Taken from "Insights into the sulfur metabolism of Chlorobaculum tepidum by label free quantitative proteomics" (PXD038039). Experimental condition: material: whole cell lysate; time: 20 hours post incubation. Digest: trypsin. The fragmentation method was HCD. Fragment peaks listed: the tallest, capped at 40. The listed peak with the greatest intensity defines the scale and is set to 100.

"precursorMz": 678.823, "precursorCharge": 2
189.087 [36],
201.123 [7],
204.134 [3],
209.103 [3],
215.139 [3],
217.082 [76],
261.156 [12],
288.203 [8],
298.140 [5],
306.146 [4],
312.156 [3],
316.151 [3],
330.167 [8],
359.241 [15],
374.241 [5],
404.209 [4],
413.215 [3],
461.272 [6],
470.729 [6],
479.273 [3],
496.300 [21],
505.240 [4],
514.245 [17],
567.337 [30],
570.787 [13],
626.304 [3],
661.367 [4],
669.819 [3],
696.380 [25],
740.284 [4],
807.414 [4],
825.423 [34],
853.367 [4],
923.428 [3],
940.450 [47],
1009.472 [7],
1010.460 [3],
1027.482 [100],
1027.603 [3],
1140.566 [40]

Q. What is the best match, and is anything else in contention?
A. SELSDEEAHAIR (prob. 0.99)

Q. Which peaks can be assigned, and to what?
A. y2+ = 288.203, y3+ = 359.241, y4+ = 496.300, y5+ = 567.337, y6+ = 696.380, y7+ = 825.423, y7++ = 413.215, y8+ = 940.450, y8++ = 470.729, y9+ = 1027.482, y9++ = 514.245, y10+ = 1140.566, y10++ = 570.787, b2+ = 217.082, b3+ = 330.167, y4-NH3+ = 479.273, y7-H2O+ = 807.414, y7-H2O++ = 404.209, y8-NH3+ = 923.428, y9-H2O+ = 1009.472, y9-NH3+ = 1010.460, y9-H2O++ = 505.240, y11-H2O++ = 626.304, b3-H2O+ = 312.156, a2+ = 189.087, precursor-H2O++ = 669.819, int LS = 201.123, int AH = 209.103, int LSD-H2O = 298.140, int LSD = 316.151

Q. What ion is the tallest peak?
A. The ion y9+ accounts for m/z 1027.482: the last 9 residues (SDEEAHAIR), charge 1+.

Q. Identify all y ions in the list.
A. y2, y3, y4, y5, y6, y7, y8, y9 and y10.